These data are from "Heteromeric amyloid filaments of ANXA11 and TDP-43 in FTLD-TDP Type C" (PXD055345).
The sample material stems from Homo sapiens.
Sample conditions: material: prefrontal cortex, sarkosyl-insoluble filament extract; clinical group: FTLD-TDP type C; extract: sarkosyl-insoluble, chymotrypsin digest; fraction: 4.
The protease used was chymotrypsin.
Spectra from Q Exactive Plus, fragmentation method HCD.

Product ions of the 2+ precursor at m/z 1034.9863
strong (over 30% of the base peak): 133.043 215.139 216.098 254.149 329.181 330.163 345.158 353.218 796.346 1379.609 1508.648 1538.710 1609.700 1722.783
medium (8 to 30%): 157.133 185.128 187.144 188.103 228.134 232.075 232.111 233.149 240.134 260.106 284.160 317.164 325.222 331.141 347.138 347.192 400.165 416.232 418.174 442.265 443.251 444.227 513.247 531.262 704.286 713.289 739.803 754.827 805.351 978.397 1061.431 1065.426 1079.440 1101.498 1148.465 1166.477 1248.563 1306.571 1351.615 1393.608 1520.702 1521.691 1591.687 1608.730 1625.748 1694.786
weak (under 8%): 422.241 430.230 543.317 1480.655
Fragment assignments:
133.04	imm(C(cam))
157.13	a(2)
185.13	b(2)
188.10	int. NT-CO
215.14	y(2)-H2O
216.10	int. NT
228.13	int. LN
232.08	int. AC(+57.02)
232.11	int. C(+57.02)V-CO
233.15	y(2)
260.11	int. C(+57.02)V
284.16	int. VSP
317.16	a(3)
329.18	y(3)-H2O
330.16	y(3)-NH3
331.14	int. AC(+57.02)V
345.16	b(3)
347.14	int. C(+57.02)VS
347.19	y(3)
416.23	a(4)
418.17	int. AC(+57.02)VS
430.23	int. TLNT
442.27	y(4)-H2O
443.25	y(4)-NH3
444.23	b(4)
513.25	b(5)-H2O
531.26	b(5)
543.32	y(5)-H2O
754.83	b(13)++
796.35	b(14)-H2O++
805.35	b(14)++
1101.50	b(10)
1248.56	b(11)
1351.62	a(12)
1379.61	b(12)
1480.66	a(13)
1508.65	b(13)
1520.70	y(13)-H2O
1521.69	y(13)-NH3
1538.71	y(13)
1591.69	b(14)-H2O
1608.73	y(14)-NH3
1609.70	b(14)
1625.75	y(14)
1694.79	a(15)
1722.78	b(15)
Suggested sequence: IAC(+57.02)VSPSDRDFMETLNTL
Match confidence: 0.99
PTMs: carbamidomethylation on C3; Calculated monoisotopic mass: 2067.9605 Da; Mass error: -1.2 ppm; Share of listed intensity explained: 80%; Bonds covered: 11 of 17; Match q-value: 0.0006; Observed mass: 2067.958 Da; Peptide ends: one end was not made by the enzyme